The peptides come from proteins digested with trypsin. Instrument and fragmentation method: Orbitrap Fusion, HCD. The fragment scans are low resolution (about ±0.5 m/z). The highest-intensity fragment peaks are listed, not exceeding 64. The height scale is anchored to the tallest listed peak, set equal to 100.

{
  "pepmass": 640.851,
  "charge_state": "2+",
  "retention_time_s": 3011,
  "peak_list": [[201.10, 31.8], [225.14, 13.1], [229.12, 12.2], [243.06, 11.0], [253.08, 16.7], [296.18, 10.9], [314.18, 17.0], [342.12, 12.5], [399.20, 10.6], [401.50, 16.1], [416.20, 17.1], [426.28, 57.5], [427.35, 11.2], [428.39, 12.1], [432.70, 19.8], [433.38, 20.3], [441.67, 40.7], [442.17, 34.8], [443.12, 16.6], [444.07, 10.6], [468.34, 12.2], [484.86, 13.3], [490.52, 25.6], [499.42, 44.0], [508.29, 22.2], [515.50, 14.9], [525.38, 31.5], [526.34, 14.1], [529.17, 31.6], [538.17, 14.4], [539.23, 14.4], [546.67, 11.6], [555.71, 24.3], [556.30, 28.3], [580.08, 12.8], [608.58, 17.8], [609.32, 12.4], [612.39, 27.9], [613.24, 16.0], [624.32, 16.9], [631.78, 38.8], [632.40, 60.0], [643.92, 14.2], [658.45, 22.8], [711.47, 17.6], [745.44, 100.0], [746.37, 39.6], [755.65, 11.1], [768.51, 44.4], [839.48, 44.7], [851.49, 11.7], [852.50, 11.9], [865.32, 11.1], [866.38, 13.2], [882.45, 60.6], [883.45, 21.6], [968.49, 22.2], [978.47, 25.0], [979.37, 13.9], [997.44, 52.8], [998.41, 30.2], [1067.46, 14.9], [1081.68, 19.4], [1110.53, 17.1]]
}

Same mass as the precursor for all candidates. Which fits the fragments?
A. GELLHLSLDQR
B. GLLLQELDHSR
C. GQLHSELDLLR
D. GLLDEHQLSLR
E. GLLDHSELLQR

E - GLLDHSELLQR. Matched fragment ions of the b and y series: 3 for A, 10 for B, 2 for C, 8 for D and 15 for E.

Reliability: very strong
Ion assignments: y_6 (745.44); y_7 (882.45); y_8 (997.44); y_8(2+) (499.42); y_7(2+) (441.67); y_6 isotope (746.37); p-H2O(2+) (631.78); y_4 (529.17); y_8 isotope (998.41); y_10(2+) (612.39); b_9 (978.47); y_9(2+) (555.71); y_5 (658.45); a_5 (508.29); y_7 isotope (883.45); y_9 (1110.53); y_3 (416.20); b_9 isotope (979.37); b_8 (865.32); b_4 (399.20)